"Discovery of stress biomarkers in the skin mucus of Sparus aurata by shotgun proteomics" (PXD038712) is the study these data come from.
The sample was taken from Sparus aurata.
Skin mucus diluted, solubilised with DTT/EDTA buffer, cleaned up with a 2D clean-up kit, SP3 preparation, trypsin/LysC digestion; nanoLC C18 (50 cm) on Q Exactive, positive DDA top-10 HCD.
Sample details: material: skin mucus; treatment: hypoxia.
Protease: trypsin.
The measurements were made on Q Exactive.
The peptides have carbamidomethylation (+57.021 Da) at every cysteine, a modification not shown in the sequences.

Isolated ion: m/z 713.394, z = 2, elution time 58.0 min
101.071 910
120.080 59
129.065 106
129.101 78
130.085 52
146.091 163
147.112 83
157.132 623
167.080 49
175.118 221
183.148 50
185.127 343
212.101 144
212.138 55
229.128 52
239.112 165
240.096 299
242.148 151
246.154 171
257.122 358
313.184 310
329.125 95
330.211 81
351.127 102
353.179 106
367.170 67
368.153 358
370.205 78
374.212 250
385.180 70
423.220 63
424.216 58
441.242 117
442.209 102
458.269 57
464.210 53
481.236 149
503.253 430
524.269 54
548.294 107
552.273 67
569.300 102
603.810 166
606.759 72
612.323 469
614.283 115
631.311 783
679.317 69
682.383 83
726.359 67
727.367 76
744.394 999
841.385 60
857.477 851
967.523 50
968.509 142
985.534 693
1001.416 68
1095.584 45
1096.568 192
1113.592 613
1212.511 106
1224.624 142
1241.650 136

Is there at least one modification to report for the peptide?
No, there is none to report.

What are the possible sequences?
#1 ALQQQLLQEQAR: 0.99

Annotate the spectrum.
y6 744.394; imm. Q 101.071; y7 857.477; y5 631.311; y8 985.534; a2 157.132; y9 1113.592; y10-H2O(2+) 612.323; y4 503.253; int QQ 257.122; b2 185.127; b3 313.184; y3 374.212; y1 175.118; y9-NH3 1096.568; y2 246.154; int LQ 242.148; y10-NH3 1224.624; y8-NH3 968.509; y10 1241.650; b4 441.242; y5-NH3 614.283; y9-H2O(2+) 548.294; b5 569.300; b6 682.383; int LQQ 370.205; y6-NH3 727.367; int QQQ 385.180; b5-NH3 552.273; b4-NH3 424.216; y2-NH3 229.128; y8-H2O 967.523; y9-H2O 1095.584

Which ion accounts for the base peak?
Peak at m/z 744.394, assigned y6: the last 6 residues (LQEQAR), charge 1+.